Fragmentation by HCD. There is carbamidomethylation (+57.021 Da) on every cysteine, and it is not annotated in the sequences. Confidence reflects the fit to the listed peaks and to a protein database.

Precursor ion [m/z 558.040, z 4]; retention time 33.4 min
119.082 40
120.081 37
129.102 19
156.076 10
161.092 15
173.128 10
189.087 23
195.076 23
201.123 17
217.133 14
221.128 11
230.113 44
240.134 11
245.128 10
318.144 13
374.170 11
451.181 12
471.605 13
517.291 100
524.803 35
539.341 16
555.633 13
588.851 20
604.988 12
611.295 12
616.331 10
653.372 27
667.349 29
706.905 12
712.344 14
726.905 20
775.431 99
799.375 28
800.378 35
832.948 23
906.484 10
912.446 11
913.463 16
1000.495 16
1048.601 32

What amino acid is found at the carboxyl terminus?
Histidine [H].

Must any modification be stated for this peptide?
No, nothing to report.

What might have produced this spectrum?
TQSTFDPFEKPANQVKRVH
Confidence in the match: almost certain, 99%
Other possibilities: none in contention

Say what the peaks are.
120.081 → imm F
156.076 → y1
161.092 → int. ST-28
189.087 → int. ST
217.133 → int. PF-28
230.113 → b2
245.128 → int. PF
374.170 → int. PFE
451.181 → int. STFD
517.291 → y13(3+)
524.803 → y9(2+)
539.341 → y4
555.633 → y14(3+)
588.851 → y10(2+)
653.372 → y11(2+)
667.349 → y17(3+)
726.905 → y12(2+)
775.431 → y13(2+)
832.948 → y14(2+)
906.484 → y15(2+)
1048.601 → y9

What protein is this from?
Cyclin-dependent kinase 14 (CDK14, O94921), residues 76 to 94.

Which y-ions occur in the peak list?
y1, y4, y9, y10, y11, y12, y13, y14, y15 and y17.

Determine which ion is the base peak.
Ion y13(3+) is the peak at m/z 517.291: the last 13 residues (PFEKPANQVKRVH), charge 3+.

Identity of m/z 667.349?
The ion observed at m/z 667.349 is y17(3+). It represents the last 17 residues (STFDPFEKPANQVKRVH), charge 3+.